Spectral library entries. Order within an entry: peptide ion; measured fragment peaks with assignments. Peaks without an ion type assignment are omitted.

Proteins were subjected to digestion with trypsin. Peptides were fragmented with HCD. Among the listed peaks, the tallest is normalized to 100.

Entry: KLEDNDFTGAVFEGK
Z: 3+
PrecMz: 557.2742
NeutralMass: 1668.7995
peak_list:
  - {mass: 120.081, ab: 100, ann: "immonium F"}
  - {mass: 129.103, ab: 33, ann: "y1-H2O"}
  - {mass: 130.087, ab: 6, ann: "y1-NH3"}
  - {mass: 143.118, ab: 5, ann: "internal AV-CO"}
  - {mass: 147.114, ab: 10, ann: "y1"}
  - {mass: 159.077, ab: 5, ann: "internal TG"}
  - {mass: 171.114, ab: 3, ann: "internal AV"}
  - {mass: 186.124, ab: 5, ann: "y2-H2O"}
  - {mass: 204.135, ab: 24, ann: "y2"}
  - {mass: 219.151, ab: 3, ann: "internal VF-CO"}
  - {mass: 228.136, ab: 6, ann: "internal GAV"}
  - {mass: 230.115, ab: 4, ann: "internal TGA"}
  - {mass: 231.115, ab: 3, ann: "internal FT-H2O"}
  - {mass: 242.187, ab: 3, ann: "b2"}
  - {mass: 247.146, ab: 3, ann: "internal VF"}
  - {mass: 249.125, ab: 6, ann: "internal FT"}
  - {mass: 277.119, ab: 5, ann: "internal FE"}
  - {mass: 315.168, ab: 10, ann: "y3-H2O"}
  - {mass: 333.178, ab: 11, ann: "y3"}
  - {mass: 371.232, ab: 4, ann: "b3"}
  - {mass: 480.247, ab: 25, ann: "y4"}
  - {mass: 486.257, ab: 5, ann: "b4"}
  - {mass: 579.316, ab: 13, ann: "y5"}
  - {mass: 583.275, ab: 4, ann: "b5-NH3"}
  - {mass: 650.353, ab: 7, ann: "y6"}
  - {mass: 698.301, ab: 5, ann: "b6-NH3"}
  - {mass: 707.376, ab: 23, ann: "y7"}
  - {mass: 715.328, ab: 41, ann: "b6"}
  - {mass: 808.424, ab: 13, ann: "y8"}
  - {mass: 862.396, ab: 6, ann: "b7"}
Confidence: 99%